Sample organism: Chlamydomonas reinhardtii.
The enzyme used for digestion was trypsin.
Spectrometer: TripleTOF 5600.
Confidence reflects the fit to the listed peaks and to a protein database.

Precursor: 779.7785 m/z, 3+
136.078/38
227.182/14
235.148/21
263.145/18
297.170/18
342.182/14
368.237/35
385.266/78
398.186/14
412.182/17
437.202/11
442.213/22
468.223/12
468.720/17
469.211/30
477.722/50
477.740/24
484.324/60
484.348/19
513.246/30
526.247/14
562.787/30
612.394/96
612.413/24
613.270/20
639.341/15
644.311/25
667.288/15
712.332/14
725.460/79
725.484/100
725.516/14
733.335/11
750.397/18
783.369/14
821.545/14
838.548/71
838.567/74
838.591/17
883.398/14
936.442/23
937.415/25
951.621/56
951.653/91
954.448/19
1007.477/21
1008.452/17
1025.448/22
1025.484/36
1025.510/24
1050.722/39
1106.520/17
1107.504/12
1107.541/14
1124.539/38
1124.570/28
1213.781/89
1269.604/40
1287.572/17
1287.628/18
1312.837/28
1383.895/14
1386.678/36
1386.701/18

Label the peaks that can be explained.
{"385.266": "y(3)", "484.324": "y(4)", "612.394": "y(5)", "725.460": "y(6)", "838.548": "y(7)", "951.621": "y(8)", "1050.722": "y(9)", "1213.781": "y(10)", "1312.837": "y(11)", "1383.895": "y(12)", "342.182": "b(3)", "712.332": "b(7)", "883.398": "b(9)", "954.448": "b(10)", "1025.448": "b(11)", "1124.539": "b(12)", "1287.572": "b(13)", "1386.678": "b(14)", "368.237": "y(3)-NH3", "821.545": "y(7)-NH3", "412.182": "b(4)-NH3", "468.223": "b(5)-H2O", "469.211": "b(5)-NH3", "937.415": "b(10)-NH3", "1007.477": "b(11)-H2O", "1008.452": "b(11)-NH3", "1106.520": "b(12)-H2O", "1107.504": "b(12)-NH3", "1269.604": "b(13)-H2O", "136.078": "imm. Y"}

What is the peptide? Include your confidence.
QNVSGPEGNAAVYVLLLQVPLR
Certainty: high
Other possibilities: none

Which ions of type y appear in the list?
y3, y4, y5, y6, y7, y8, y9, y10, y11 and y12.

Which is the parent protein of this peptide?
Uncharacterized protein (CHLRE_02g142206v5, A0A2K3E4D4), residues 237 to 258.